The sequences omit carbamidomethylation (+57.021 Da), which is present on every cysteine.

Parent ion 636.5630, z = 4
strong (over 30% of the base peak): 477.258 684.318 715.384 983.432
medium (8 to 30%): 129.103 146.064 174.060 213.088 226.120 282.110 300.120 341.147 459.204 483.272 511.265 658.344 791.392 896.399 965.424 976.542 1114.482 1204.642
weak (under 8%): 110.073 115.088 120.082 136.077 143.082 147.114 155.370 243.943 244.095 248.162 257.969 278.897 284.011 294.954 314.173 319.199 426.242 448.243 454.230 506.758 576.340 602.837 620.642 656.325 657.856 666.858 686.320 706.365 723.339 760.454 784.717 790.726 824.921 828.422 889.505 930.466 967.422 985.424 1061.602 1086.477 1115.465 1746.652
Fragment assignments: {"y1": 147.114, "y2": 248.162, "y3": 319.199, "y4": 448.243, "y5": 576.340, "y7": 760.454, "y8": 889.505, "y9": 976.542, "y11": 1204.642, "y12 2+": 666.858, "y13 2+": 715.384, "y13 3+": 477.258, "y17 2+": 930.466, "y17 3+": 620.642, "y21 3+": 790.726, "b1": 174.060, "b3": 459.204, "b5": 684.318, "b7": 896.399, "b8": 983.432, "b9": 1114.482, "y1-H2O": 129.103, "y12-H2O 2+": 657.856, "y12-NH3 2+": 658.344, "b8-H2O": 965.424, "a1": 146.064, "a5": 656.325, "a9": 1086.477, "PD internal": 213.088, "PQ internal": 226.120, "QD internal": 244.095, "PDS-H2O internal": 282.110, "PDS internal": 300.120, "EAL internal": 314.173, "QPD internal": 341.147, "PQDL internal": 454.230, "ERPQ internal": 511.265}
Top candidate: [+42.0106]-MERPQPDSMPQDLSEALKEATK, confident, 99%
Formula: C106H175N29O39S2 | Theoretical neutral mass: 2542.2043 Da | Protein match: Heme oxygenase 1 (HMOX1, P09601)

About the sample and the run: Derived from Homo sapiens. Protease: trypsin. For these spectra the fragmentation method was HCD.